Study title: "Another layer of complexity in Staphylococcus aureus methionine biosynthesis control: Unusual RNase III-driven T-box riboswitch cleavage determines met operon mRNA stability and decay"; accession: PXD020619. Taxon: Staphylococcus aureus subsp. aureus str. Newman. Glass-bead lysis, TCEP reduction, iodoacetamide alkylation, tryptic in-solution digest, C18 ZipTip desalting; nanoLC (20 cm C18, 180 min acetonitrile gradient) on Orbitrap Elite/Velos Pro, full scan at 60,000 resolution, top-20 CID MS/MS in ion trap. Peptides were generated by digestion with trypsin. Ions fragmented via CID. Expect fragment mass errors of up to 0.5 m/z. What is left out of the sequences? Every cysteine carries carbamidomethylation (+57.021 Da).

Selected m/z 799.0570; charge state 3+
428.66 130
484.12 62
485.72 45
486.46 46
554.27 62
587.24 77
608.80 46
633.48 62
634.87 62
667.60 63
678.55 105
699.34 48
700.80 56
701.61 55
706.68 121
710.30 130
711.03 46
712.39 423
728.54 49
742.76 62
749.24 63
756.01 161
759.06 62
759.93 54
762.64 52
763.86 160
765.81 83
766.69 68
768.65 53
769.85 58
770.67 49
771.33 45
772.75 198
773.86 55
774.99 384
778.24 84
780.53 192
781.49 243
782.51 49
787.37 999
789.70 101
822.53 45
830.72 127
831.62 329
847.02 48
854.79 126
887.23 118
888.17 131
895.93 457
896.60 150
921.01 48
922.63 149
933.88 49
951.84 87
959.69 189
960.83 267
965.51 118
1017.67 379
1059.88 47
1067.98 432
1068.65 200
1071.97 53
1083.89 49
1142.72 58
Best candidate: EMTNEEIEQAIK[Label:13C(6)15N(2)]DFGEATR[Label:13C(6)15N(4)]R[Label:13C(6)15N(4)] (prob. 99%)
Molecular formula: C80[13C]18H159N19[15N]10O37S
Calculated mass: 2394.1480 Da
Error: +0.5 ppm
Share of listed intensity explained: 35%
Backbone bonds with an ion: 8 of 19
Protein match: NADH-dependent flavin oxidoreductase (NWMN_0826, A0A0H3KBS1)
Protein positions: 143-162
Neutral mass: 2394.149 Da
Order not shown by the fragments: E1-M2, Q9-D13, F14-R20
Fragment ions: [(895.93, "y15++"), (1067.98, "y18++"), (712.39, "y18+++"), (774.99, "y13++"), (1017.67, "y17++"), (831.62, "y14++"), (960.83, "y16++"), (428.66, "y7++"), (710.30, "y12++"), (587.24, "b5-H2O")]